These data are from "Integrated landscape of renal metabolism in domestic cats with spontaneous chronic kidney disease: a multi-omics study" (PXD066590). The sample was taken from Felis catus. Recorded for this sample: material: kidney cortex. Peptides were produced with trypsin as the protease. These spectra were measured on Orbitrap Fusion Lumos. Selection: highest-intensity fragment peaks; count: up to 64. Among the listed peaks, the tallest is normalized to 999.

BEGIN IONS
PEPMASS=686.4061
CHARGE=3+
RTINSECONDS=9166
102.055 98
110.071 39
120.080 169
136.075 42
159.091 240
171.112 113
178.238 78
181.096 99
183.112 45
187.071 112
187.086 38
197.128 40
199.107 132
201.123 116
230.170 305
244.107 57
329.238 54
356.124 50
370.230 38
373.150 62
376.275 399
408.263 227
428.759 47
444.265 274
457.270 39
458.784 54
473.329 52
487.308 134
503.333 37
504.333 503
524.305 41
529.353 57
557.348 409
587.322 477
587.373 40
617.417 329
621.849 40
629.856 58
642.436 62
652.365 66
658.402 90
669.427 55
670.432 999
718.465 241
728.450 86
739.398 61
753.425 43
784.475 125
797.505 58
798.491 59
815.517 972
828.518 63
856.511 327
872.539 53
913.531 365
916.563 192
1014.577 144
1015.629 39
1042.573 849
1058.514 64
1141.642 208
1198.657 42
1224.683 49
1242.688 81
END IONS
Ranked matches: {"[+229.1629]-VDLLWGEVTPTLQK[+229.1629]": "confident, 99%"}
Modified residues: a TMT 6/10/11-plex tag on the N-terminus and a TMT 6/10/11-plex tag on K14; Molecular formula: C90[13C]8H159N19[15N]2O26; Calculated monoisotopic mass: 2056.1974 Da; Error: -0.5 ppm; Matched intensity: 81%; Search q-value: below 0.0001; Species: Felis catus; Measured neutral mass: 2056.196 Da; Residues whose order the peaks leave open: none
Fragment matches: 376.275 y1, 504.333 y2, 617.417 y3, 718.465 y4, 815.517 y5, 408.263 y5^2, 916.563 y6, 458.784 y6^2, 1015.629 y7, 329.238 b1, 444.265 b2, 557.348 b3, 670.432 b4, 856.511 b5, 913.531 b6, 1042.573 b7, 1141.642 b8, 1242.688 b9, 487.308 y2-17, 797.505 y5-18, 798.491 y5-17, 1224.683 b9-18, 529.353 a3, 642.436 a4, 828.518 a5, 1014.577 a7, 171.112 int TP-28, 181.096 int TP-18, 183.112 int VT-18, 187.071 int GE, 199.107 int TP, 201.123 int VT, 244.107 int WG, 373.150 int WGE, 102.055 E immonium, 159.091 W immonium, 230.170 tag ion